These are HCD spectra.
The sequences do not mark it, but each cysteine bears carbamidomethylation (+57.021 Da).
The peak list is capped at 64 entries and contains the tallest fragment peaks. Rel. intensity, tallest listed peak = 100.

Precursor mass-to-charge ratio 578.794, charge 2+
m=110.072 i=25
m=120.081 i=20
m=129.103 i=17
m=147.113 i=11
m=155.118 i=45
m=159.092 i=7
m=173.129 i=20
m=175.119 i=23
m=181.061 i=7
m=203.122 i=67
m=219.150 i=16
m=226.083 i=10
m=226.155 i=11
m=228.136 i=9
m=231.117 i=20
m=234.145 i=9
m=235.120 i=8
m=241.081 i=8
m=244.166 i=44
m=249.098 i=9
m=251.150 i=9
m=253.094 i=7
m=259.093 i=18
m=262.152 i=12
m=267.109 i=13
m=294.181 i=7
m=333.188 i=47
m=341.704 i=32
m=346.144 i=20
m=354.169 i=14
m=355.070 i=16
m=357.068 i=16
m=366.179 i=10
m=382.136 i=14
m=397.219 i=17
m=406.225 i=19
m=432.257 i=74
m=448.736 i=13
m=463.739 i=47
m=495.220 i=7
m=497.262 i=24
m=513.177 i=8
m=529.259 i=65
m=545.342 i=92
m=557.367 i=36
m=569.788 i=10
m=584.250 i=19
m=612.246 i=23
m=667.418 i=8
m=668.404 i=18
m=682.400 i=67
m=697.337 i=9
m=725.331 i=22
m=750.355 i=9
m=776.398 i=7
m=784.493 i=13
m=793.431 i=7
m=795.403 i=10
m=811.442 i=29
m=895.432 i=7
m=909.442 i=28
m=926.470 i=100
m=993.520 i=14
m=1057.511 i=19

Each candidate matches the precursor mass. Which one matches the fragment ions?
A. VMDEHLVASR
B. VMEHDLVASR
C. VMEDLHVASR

Choice A (VMDEHLVASR). b and y ions with a match: 18 for A, 13 for B and 13 for C.

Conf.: firm
Explained peaks:
926.470,y8
545.342,y5
432.257,y4
203.122,a2
682.400,y6
529.259,y9 2+
463.739,y8 2+
333.188,y3
341.704,y6 2+
811.442,y7
909.442,y8-NH3
110.072,immonium H
612.246,b5
175.119,y1
725.331,b6
231.117,b2
346.144,b3
1057.511,y9
584.250,a5
406.225,y7 2+
397.219,y7-H2O 2+
382.136,int(DEH)
267.109,int(EH)
262.152,y2
569.788,precursor-H2O 2+
251.150,int(HL)
697.337,a6
249.098,int(EH-H2O)
513.177,int(MDEH)
495.220,int(DEHL)
793.431,y7-H2O
895.432,b8